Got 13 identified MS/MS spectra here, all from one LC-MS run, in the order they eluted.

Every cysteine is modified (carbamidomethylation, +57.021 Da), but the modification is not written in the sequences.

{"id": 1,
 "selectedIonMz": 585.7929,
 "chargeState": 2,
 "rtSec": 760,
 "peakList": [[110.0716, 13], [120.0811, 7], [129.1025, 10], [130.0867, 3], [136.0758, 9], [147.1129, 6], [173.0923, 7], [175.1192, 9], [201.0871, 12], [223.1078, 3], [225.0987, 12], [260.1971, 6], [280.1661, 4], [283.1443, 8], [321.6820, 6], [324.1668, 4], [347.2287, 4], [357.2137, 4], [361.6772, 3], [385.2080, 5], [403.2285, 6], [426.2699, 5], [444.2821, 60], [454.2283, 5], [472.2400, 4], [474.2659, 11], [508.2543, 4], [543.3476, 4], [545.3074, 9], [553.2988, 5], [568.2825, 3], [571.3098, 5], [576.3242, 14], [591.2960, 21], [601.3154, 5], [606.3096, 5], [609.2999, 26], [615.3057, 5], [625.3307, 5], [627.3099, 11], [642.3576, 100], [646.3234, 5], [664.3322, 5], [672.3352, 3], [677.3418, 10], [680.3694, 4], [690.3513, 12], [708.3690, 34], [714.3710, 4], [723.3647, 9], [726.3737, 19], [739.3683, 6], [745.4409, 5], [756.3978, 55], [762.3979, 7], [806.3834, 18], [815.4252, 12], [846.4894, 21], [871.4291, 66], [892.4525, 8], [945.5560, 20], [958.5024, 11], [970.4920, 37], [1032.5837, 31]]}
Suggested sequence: AEVDNPAAIDR
ID confidence: confident, 99%
Assignments:
| m/z | ion |
|---|---|
| 642.3576 | y6 |
| 871.4291 | y8 |
| 756.3978 | y7 |
| 970.4920 | y9 |
| 201.0871 | b2 |
| 474.2659 | y4 |
| 545.3074 | y5 |
| 175.1192 | y1 |
| 173.0923 | a2 |
| 739.3683 | y7-NH3 |
| 403.2285 | y3 |
| 321.6820 | y6++ |
| 625.3307 | y6-NH3 |

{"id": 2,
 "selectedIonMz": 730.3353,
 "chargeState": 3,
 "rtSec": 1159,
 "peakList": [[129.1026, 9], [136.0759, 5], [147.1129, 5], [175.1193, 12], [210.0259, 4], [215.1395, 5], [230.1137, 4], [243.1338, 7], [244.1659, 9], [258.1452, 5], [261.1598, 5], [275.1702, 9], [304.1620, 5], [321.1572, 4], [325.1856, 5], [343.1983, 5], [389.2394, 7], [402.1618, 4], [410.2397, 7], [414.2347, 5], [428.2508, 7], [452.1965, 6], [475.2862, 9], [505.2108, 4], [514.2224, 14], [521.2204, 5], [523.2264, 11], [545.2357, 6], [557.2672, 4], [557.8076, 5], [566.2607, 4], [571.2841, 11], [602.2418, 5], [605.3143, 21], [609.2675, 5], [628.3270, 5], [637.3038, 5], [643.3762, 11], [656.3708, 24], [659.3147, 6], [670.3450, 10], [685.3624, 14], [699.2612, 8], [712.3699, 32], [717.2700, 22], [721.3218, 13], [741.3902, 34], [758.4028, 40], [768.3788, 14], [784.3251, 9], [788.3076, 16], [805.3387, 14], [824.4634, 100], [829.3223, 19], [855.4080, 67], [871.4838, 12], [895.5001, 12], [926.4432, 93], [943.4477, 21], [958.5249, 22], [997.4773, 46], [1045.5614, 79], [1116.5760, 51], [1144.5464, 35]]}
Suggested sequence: GGEDDKDAKEFAASYSEIEK
ID confidence: confident, 99%
Assignments:
| m/z | ion |
|---|---|
| 926.4432 | y8 |
| 855.4080 | y7 |
| 997.4773 | y9 |
| 1144.5464 | y10 |
| 717.2700 | b7 |
| 605.3143 | y5 |
| 788.3076 | b8 |
| 768.3788 | y6 |
| 514.2224 | b10-H2O++ |
| 523.2264 | b10++ |
| 129.1026 | y1-H2O |
| 784.3251 | b15-NH3++ |
| 699.2612 | b7-H2O |
| 389.2394 | y3 |
| 602.2418 | b6 |
| 258.1452 | y2-H2O |
| 147.1129 | y1 |
| 637.3038 | y11++ |
| 136.0759 | imm Y |
| 230.1137 | int. AAS |

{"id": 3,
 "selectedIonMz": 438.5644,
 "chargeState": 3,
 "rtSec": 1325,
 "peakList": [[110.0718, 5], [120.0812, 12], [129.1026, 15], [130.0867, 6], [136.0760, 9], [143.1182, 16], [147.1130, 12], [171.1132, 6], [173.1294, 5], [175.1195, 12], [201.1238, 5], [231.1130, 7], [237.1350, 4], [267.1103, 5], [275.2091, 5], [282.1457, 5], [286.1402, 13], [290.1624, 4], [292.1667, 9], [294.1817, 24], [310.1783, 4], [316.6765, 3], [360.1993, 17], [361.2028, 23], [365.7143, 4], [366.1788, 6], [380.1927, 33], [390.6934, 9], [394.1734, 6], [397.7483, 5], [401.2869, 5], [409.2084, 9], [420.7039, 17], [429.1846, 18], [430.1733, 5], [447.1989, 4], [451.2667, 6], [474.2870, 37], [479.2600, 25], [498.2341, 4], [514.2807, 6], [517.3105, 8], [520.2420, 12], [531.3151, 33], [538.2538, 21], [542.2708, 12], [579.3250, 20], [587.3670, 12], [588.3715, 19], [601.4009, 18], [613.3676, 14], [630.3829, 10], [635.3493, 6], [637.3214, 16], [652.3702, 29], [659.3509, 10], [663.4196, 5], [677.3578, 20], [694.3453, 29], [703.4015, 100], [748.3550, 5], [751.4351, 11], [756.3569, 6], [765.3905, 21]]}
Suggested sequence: LEHVPTVEDFK
ID confidence: confident, 99%
Assignments:
| m/z | ion |
|---|---|
| 380.1927 | b3 |
| 479.2600 | b4 |
| 294.1817 | y2 |
| 538.2538 | y4 |
| 677.3578 | b6 |
| 637.3214 | y5 |
| 129.1026 | y1-H2O |
| 147.1130 | y1 |
| 120.0812 | imm F |
| 520.2420 | y4-H2O |
| 659.3509 | b6-H2O |
| 409.2084 | y3 |
| 130.0867 | y1-NH3 |
| 366.1788 | int. EHV |
| 451.2667 | a4 |
| 110.0718 | imm H |

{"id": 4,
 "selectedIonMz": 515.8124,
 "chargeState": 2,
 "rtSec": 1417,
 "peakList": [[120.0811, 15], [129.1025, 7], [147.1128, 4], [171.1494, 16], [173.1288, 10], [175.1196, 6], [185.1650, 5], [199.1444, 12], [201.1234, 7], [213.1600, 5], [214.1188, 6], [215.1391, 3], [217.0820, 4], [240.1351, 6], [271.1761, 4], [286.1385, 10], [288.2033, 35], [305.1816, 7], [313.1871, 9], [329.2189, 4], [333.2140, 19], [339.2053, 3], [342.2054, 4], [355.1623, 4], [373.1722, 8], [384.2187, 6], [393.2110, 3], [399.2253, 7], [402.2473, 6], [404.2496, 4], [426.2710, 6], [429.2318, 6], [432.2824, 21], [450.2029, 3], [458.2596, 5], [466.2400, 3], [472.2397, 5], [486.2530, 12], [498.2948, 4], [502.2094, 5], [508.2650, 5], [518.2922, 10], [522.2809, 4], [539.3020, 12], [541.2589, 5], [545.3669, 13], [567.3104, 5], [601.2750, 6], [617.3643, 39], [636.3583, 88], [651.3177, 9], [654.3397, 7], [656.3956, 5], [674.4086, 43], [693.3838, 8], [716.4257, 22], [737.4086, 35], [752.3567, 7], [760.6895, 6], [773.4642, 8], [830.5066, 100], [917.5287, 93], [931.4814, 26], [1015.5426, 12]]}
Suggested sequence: LSGVEIVSVK
ID confidence: confident, 99%
Assignments:
| m/z | ion |
|---|---|
| 830.5066 | y8 |
| 917.5287 | y9 |
| 674.4086 | y6 |
| 432.2824 | y4 |
| 333.2140 | y3 |
| 545.3669 | y5 |
| 486.2530 | b5 |
| 286.1385 | int. GVE |
| 173.1288 | a2 |
| 373.1722 | int. SGVE |
| 201.1234 | b2 |
| 129.1025 | y1-H2O |
| 399.2253 | int. GVEI |
| 240.1351 | b3-H2O |
| 429.2318 | int. EIVS |
| 458.2596 | a5 |
| 656.3956 | y6-H2O |
| 342.2054 | int. VEI |
| 147.1128 | y1 |
| 339.2053 | b4-H2O |

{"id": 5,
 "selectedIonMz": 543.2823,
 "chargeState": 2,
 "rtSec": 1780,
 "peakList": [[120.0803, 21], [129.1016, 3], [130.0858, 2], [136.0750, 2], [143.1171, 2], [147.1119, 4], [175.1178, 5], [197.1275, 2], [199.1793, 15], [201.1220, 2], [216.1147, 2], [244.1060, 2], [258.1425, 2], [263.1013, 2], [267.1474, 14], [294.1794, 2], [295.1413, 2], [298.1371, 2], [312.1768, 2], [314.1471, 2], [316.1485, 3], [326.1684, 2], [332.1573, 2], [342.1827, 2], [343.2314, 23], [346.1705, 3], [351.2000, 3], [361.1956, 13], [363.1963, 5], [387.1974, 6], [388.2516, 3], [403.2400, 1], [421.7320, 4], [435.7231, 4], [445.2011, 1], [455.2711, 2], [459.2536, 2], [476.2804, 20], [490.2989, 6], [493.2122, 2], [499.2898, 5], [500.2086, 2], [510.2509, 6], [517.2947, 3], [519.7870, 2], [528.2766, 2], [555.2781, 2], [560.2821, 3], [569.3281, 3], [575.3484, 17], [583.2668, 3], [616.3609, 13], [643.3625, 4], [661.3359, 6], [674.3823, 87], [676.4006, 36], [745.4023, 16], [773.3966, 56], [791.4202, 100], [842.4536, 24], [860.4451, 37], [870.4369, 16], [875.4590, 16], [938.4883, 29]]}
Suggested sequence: GWPEVEGALK
ID confidence: probable, 90%
Assignments:
| m/z | ion |
|---|---|
| 842.4536 | y8 |
| 745.4023 | y7 |
| 616.3609 | y6 |
| 421.7320 | y8++ |
| 147.1119 | y1 |
| 129.1016 | y1-H2O |
| 388.2516 | y4 |
| 517.2947 | y5 |
| 130.0858 | y1-NH3 |
| 244.1060 | b2 |

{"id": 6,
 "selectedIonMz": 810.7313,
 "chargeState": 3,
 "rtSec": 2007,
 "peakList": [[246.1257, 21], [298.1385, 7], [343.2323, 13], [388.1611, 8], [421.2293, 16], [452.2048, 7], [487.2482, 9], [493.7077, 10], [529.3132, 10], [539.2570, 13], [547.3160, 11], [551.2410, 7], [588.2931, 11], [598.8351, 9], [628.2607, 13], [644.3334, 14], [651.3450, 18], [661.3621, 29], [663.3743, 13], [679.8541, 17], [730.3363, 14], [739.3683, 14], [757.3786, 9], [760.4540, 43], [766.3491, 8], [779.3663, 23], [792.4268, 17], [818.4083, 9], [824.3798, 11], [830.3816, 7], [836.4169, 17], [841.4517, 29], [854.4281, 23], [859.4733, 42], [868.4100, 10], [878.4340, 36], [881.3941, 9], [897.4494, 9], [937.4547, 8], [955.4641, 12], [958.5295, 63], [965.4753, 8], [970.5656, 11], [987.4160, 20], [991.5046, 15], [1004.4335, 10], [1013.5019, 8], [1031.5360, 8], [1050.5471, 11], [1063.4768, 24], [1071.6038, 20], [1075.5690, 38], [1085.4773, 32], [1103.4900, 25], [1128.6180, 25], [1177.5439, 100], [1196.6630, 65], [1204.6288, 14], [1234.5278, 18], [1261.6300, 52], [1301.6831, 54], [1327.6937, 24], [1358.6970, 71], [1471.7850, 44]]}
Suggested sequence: CLNYTNHTVMPEALEKWPVK
ID confidence: probable, 90%
Assignments:
| m/z | ion |
|---|---|
| 1196.6630 | y10 |
| 1085.4773 | b9-H2O |
| 1103.4900 | b9 |
| 1327.6937 | y11 |
| 246.1257 | a2 |
| 1234.5278 | b10 |
| 343.2323 | y3 |
| 970.5656 | y8 |
| 493.7077 | b8-H2O++ |
| 1004.4335 | b8 |
| 529.3132 | y4 |
| 598.8351 | y10++ |
| 1013.5019 | y17-NH3++ |
| 388.1611 | b3 |
| 298.1385 | int. PEA |

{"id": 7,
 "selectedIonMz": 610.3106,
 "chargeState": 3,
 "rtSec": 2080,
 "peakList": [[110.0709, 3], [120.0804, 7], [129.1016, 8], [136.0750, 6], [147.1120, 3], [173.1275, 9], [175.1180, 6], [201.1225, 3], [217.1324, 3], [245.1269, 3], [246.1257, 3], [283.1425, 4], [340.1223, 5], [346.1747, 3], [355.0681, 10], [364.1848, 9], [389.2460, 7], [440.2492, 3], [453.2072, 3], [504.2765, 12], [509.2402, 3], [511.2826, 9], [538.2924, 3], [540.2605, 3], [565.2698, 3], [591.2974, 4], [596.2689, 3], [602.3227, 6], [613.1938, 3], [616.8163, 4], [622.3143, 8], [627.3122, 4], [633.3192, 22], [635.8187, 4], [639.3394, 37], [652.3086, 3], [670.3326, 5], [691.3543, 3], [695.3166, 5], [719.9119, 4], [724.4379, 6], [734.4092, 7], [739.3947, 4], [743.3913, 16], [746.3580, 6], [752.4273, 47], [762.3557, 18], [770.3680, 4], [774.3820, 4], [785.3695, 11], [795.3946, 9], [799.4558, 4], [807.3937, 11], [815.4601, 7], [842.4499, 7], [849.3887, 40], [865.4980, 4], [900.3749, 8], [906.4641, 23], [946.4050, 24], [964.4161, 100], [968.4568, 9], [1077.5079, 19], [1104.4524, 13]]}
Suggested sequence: KPDVAQLLDSEEDTLR
ID confidence: confident, 99%
Assignments:
| m/z | ion |
|---|---|
| 964.4161 | y8 |
| 752.4273 | b7 |
| 849.3887 | y7 |
| 639.3394 | b6 |
| 946.4050 | y8-H2O |
| 633.3192 | y5 |
| 1077.5079 | y9 |
| 762.3557 | y6 |
| 504.2765 | y4 |
| 511.2826 | b5 |
| 622.3143 | b6-NH3 |
| 734.4092 | b7-H2O |
| 389.2460 | y3 |
| 175.1180 | y1 |
| 865.4980 | b8 |
| 440.2492 | b4 |

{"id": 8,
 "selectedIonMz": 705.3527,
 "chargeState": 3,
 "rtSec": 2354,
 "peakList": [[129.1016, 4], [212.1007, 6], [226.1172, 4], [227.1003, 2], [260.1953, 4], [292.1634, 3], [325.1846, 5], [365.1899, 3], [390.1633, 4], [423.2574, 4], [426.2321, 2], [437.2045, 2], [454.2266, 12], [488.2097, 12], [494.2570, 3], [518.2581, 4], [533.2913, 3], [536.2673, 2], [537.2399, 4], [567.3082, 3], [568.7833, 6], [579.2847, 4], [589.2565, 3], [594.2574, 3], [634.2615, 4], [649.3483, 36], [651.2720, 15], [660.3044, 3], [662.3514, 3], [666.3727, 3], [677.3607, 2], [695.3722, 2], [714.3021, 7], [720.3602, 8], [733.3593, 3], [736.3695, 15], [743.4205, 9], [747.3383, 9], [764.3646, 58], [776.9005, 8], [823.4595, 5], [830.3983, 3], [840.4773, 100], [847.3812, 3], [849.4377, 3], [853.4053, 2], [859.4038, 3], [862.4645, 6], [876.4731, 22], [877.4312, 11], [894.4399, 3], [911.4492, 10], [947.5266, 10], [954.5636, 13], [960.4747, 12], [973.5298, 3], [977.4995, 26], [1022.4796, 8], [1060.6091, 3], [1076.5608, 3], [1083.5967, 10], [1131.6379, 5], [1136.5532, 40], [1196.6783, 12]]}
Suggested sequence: NIHNDGLITPQFDPEYKL
ID confidence: probable, 95%
Close rivals: NIHNDGLITPQDFPEYKL (unlikely, 5%)
Assignments for the first candidate:
| m/z | ion |
|---|---|
| 764.3646 | b7 |
| 1136.5532 | y9 |
| 649.3483 | y5 |
| 736.3695 | a7 |
| 651.2720 | b6 |
| 488.2097 | int. PQFD |
| 960.4747 | b9-H2O |
| 877.4312 | b8 |
| 911.4492 | y7 |
| 747.3383 | b7-NH3 |
| 1022.4796 | y8-NH3 |
| 714.3021 | int. PQFDPE |
| 568.7833 | y9++ |
| 325.1846 | y5++ |
| 518.2581 | int. PEYK |
| 423.2574 | y3 |
| 634.2615 | b6-NH3 |
| 260.1953 | y2 |
| 390.1633 | int. PEY |
| 365.1899 | b3 |
| 594.2574 | b5 |
| 733.3593 | b13++ |

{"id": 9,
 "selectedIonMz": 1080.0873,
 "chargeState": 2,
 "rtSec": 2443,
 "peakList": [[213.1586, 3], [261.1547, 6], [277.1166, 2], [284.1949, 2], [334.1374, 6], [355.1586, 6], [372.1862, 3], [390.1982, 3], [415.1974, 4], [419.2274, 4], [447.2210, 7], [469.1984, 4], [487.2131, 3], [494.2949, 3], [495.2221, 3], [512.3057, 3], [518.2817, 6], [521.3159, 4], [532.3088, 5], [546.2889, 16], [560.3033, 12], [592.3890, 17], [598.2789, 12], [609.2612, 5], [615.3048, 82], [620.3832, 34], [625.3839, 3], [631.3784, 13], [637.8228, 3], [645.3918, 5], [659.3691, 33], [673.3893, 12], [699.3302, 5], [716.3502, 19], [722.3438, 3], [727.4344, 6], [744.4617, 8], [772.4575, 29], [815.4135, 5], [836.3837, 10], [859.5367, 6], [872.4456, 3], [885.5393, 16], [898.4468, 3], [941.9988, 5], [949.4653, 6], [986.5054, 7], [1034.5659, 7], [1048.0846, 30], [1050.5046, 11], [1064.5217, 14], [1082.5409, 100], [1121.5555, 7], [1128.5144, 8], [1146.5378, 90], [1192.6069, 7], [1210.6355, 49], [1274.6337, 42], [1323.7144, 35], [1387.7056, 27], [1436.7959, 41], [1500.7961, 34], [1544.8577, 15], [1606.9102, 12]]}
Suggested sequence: VLFEGILLKPSM(ox)VTPGAENK
ID confidence: confident, 99%
Assignments:
| m/z | ion |
|---|---|
| 1082.5409 | y11-CH4SO |
| 1146.5378 | y11 |
| 615.3048 | y6 |
| 1210.6355 | y12-CH4SO |
| 1274.6337 | y12 |
| 1436.7959 | y14-CH4SO |
| 1323.7144 | y13-CH4SO |
| 1500.7961 | y14 |
| 659.3691 | b6 |
| 1048.0846 | precursor-CH4SO++ |
| 772.4575 | b7 |
| 1387.7056 | y13 |
| 716.3502 | y7 |
| 885.5393 | b8 |
| 546.2889 | b5 |
| 1544.8577 | b14 |
| 631.3784 | a6 |
| 1606.9102 | y16-CH4SO |
| 598.2789 | y6-NH3 |
| 744.4617 | a7 |
| 1128.5144 | y11-H2O |
| 447.2210 | int. LFEG |
| 261.1547 | y2 |
| 334.1374 | int. FEG |
| 355.1586 | int. PGAE |
| 699.3302 | y7-NH3 |
| 815.4135 | y8 |
| 469.1984 | int. PGAEN |
| 213.1586 | b2 |
| 390.1982 | y3 |
| 637.8228 | y12++ |
| 372.1862 | y3-H2O |
| 277.1166 | int. FE |
| 284.1949 | int. GIL |

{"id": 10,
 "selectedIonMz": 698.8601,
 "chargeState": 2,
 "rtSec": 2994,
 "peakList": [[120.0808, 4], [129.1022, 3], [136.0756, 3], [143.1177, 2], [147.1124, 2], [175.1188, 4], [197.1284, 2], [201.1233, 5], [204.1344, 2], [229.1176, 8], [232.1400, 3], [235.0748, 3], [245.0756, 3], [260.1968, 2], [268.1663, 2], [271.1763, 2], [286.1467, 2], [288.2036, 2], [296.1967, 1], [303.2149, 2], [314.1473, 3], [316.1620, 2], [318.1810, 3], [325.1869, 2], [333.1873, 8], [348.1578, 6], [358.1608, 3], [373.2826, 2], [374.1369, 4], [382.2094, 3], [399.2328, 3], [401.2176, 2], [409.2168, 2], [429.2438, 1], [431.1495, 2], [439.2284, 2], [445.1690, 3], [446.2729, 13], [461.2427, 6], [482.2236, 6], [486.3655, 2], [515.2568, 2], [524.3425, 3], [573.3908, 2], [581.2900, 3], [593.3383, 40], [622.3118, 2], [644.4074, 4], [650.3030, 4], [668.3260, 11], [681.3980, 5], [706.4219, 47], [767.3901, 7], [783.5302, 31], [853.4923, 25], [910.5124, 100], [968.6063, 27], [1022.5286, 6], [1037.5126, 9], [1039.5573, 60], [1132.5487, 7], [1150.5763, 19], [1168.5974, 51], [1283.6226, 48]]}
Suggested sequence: LDEEGFLFLTGR
ID confidence: confident, 99%
Assignments:
| m/z | ion |
|---|---|
| 910.5124 | y8 |
| 1039.5573 | y9 |
| 1168.5974 | y10 |
| 1283.6226 | y11 |
| 706.4219 | y6 |
| 593.3383 | y5 |
| 853.4923 | y7 |
| 1150.5763 | y10-H2O |
| 446.2729 | y4 |
| 229.1176 | b2 |
| 333.1873 | y3 |
| 1022.5286 | y9-NH3 |
| 201.1233 | a2 |
| 120.0808 | imm F |
| 175.1188 | y1 |
| 358.1608 | b3 |
| 245.0756 | int. DE |
| 318.1810 | int. GFL |
| 232.1400 | y2 |
| 316.1620 | y3-NH3 |
| 429.2438 | y4-NH3 |

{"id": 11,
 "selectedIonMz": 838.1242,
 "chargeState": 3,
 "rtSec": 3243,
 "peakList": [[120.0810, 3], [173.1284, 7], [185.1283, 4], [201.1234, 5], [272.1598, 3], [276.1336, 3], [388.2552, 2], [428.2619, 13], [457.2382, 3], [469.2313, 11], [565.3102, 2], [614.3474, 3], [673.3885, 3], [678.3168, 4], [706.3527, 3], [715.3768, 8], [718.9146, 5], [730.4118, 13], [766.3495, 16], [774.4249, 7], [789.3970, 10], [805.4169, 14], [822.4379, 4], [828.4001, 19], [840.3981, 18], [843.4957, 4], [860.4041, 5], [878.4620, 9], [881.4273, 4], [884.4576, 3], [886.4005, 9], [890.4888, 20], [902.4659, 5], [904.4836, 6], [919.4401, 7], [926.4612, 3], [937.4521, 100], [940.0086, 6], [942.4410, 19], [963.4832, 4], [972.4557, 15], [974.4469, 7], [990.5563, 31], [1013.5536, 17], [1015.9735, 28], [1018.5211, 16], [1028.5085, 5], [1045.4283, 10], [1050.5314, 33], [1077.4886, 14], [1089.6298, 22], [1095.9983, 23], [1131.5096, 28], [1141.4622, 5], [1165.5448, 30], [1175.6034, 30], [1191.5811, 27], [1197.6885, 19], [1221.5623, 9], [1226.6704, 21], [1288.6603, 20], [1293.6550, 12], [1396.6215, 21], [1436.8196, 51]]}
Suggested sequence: SIASQFVTNQPIHVFIGGVEAGLK
ID confidence: confident, 99%
Assignments:
| m/z | ion |
|---|---|
| 1436.8196 | y14 |
| 990.5563 | y10 |
| 1089.6298 | y11 |
| 1226.6704 | y12 |
| 890.4888 | y17++ |
| 1013.5536 | y19++ |
| 730.4118 | y8 |
| 469.2313 | b5-H2O |
| 715.3768 | b7-H2O |
| 774.4249 | y15-NH3++ |
| 173.1284 | a2 |
| 940.0086 | y18++ |
| 201.1234 | b2 |
| 718.9146 | y14++ |
| 843.4957 | y9 |
| 673.3885 | y7 |
| 120.0810 | imm F |
| 272.1598 | b3 |
| 388.2552 | y4 |

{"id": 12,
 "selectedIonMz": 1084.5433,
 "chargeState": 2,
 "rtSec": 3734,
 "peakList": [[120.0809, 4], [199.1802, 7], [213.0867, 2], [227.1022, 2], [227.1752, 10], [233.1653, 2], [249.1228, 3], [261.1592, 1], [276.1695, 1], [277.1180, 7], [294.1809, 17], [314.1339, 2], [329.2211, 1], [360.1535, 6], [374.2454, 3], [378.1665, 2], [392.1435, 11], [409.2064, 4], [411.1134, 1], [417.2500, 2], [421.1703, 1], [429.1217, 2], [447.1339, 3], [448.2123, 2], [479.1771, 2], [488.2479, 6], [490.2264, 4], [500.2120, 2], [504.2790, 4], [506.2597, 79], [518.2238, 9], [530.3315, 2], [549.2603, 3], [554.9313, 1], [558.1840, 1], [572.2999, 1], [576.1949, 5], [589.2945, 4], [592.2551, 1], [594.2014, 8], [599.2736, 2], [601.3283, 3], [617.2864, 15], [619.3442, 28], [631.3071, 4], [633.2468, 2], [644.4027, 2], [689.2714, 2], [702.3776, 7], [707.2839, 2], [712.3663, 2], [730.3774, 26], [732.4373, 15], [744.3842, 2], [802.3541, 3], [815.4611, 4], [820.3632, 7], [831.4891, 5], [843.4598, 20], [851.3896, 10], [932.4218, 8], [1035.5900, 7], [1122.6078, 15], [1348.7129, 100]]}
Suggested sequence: ILFEDSDPESGFVLLPDFK
ID confidence: confident, 99%
Assignments:
| m/z | ion |
|---|---|
| 1348.7129 | y12 |
| 506.2597 | y4 |
| 619.3442 | y5 |
| 294.1809 | y2 |
| 732.4373 | y6 |
| 1122.6078 | y10 |
| 392.1435 | int. FED |
| 227.1752 | b2 |
| 518.2238 | int. PESGF |
| 277.1180 | int. FE |
| 199.1802 | a2 |
| 820.3632 | b7 |
| 1035.5900 | y9 |
| 488.2479 | y4-H2O |
| 360.1535 | int. PDF |
| 831.4891 | y7 |
| 409.2064 | y3 |
| 120.0809 | imm F |
| 447.1339 | int. EDSD |
| 374.2454 | b3 |
| 249.1228 | int. FE-CO |
| 802.3541 | b7-H2O |
| 601.3283 | y5-H2O |
| 314.1339 | int. PES |
| 213.0867 | int. DP |
| 227.1022 | int. PE |
| 417.2500 | int. GFVL |
| 233.1653 | int. LF-CO |
| 479.1771 | int. FEDS |
| 261.1592 | int. LF |
| 276.1695 | y2-H2O |
| 421.1703 | int. ESGF |

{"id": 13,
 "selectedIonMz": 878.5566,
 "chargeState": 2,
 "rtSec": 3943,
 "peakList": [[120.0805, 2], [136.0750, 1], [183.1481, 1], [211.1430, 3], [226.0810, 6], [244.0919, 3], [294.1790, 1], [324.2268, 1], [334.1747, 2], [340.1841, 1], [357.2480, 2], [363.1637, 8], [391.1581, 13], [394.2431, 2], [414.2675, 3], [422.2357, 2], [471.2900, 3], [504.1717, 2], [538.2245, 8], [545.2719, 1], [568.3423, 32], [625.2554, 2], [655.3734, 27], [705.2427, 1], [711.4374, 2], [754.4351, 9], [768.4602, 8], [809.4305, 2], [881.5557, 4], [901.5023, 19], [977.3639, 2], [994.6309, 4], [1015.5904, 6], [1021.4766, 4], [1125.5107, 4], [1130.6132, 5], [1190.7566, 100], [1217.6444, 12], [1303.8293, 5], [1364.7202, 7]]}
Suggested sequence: IEPLLPVLLGPLVINR
ID confidence: probable, 90%
Assignments:
| m/z | ion |
|---|---|
| 1190.7566 | y11 |
| 768.4602 | y7 |
| 1303.8293 | y12 |
| 994.6309 | y9 |
| 881.5557 | y8 |
| 711.4374 | y6 |
| 324.2268 | int. PLL |
| 340.1841 | b3 |

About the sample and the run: The sample analysed here came from Polytomella sp. SAG 198.80. The study asks which metabolic pathways let the non-photosynthetic green alga Polytomella sp. assimilate butyrate, a volatile fatty acid found in dark fermentation effluents. Cells were grown on acetate or butyrate at 1 gC/L, sampled in exponential phase and compared by label-free quantitative proteomics, with three biological replicates per carbon source. Experimental condition: strain: SAG 198.80; material: cells; medium: HAP medium with acetate (1 gC/L); time: exponential growth phase. Digest: trypsin. The instrument used was Q Exactive HF.